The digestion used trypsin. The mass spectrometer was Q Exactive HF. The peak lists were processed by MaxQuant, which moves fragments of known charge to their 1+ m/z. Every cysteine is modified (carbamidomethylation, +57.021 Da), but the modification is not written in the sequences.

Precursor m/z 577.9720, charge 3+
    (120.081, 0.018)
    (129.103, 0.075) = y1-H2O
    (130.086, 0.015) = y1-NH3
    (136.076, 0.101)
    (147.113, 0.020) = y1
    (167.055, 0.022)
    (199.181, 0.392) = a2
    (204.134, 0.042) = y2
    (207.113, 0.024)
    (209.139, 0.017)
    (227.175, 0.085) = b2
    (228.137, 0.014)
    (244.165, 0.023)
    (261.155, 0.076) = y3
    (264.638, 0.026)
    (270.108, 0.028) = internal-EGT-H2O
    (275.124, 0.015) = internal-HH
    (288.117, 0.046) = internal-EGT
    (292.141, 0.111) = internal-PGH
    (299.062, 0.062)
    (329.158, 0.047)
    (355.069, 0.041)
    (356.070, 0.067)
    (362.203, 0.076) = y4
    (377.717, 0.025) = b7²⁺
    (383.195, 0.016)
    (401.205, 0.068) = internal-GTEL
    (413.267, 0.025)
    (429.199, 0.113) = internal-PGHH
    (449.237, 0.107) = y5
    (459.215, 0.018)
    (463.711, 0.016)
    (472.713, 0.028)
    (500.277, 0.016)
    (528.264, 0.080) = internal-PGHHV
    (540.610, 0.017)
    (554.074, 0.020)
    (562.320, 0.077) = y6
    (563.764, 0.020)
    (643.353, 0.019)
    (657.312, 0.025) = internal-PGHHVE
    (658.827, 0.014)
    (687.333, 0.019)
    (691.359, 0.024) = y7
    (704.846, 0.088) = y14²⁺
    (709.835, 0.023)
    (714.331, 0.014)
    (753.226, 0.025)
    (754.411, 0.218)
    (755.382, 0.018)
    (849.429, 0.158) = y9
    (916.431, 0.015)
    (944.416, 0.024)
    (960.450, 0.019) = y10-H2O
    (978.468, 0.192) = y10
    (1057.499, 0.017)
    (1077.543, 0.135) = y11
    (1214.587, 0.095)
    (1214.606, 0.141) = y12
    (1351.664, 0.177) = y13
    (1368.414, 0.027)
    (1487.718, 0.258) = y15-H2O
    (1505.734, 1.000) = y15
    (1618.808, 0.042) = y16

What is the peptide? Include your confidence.
#1 ILPGHHVEGTELSTGGK (0.99)